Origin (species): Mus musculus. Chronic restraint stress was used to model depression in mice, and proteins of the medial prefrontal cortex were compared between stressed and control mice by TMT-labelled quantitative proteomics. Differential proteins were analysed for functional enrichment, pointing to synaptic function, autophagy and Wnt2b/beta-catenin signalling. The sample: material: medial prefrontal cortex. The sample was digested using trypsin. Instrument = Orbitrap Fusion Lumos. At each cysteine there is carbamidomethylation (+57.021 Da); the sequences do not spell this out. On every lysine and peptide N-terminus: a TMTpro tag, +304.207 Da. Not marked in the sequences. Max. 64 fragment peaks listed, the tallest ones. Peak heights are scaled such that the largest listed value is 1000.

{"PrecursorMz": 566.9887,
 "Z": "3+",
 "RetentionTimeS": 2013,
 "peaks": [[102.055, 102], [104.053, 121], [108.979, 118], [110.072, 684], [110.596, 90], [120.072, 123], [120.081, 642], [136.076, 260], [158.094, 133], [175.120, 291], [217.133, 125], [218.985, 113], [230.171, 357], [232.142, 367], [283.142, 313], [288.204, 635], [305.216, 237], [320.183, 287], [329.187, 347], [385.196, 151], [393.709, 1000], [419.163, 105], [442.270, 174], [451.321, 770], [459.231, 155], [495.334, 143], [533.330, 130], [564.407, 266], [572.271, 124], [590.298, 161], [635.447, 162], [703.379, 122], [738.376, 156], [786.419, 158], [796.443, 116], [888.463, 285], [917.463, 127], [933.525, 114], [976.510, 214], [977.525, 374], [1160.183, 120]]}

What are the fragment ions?
mz,ion
393.709,b4++
451.321,y1
110.072,imm. H
120.081,imm. F
329.187,b3++
320.183,b3-H2O++
564.407,y2
305.216,whole tag
442.270,b1
635.447,y3
786.419,b4
459.231,b5++
385.196,b4-NH3++
917.463,b5
104.053,imm. M
102.055,imm. E

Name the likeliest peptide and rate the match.
HTNEMFAIK (confidence 99%)

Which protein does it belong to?
Serine/threonine-protein kinase N2 (Pkn2, Q8BWW9), residues 677 to 685.

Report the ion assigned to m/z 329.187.
For m/z 329.187, the assignment is b3++: the first 3 residues (HTN), charge 2+.

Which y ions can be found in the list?
y1, y2 and y3.